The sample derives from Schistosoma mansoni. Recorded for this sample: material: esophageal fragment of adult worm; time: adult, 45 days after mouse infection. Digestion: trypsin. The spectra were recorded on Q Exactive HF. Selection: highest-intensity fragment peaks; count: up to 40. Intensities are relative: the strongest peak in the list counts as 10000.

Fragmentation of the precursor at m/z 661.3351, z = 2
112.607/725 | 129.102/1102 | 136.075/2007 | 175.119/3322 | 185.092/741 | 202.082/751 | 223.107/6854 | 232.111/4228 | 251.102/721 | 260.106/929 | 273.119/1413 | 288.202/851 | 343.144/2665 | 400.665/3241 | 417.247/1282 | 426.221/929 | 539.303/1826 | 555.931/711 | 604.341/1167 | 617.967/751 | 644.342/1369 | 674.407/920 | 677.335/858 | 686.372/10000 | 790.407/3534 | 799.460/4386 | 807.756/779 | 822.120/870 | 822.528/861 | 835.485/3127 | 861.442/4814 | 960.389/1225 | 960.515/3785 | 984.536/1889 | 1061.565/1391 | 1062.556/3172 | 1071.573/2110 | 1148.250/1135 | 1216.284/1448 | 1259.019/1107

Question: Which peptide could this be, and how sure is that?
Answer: SYSNAIFLHNR
How sure: 99%
Could also be: none

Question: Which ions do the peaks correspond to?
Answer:
- 686.37: y5
- 223.11: a2
- 799.46: y6
- 175.12: y1
- 1071.57: y9
- 136.08: Imm-Y
- 984.54: y8
- 539.30: y4
- 273.12: internal SNA
- 426.22: y3
- 202.08: internal SN
- 251.10: b2
Probably mixed in: C(cam)VTVAGELSQTR [z=2] - b2 260.11, y5 604.34, y7 790.41, y8 861.44, y9 960.52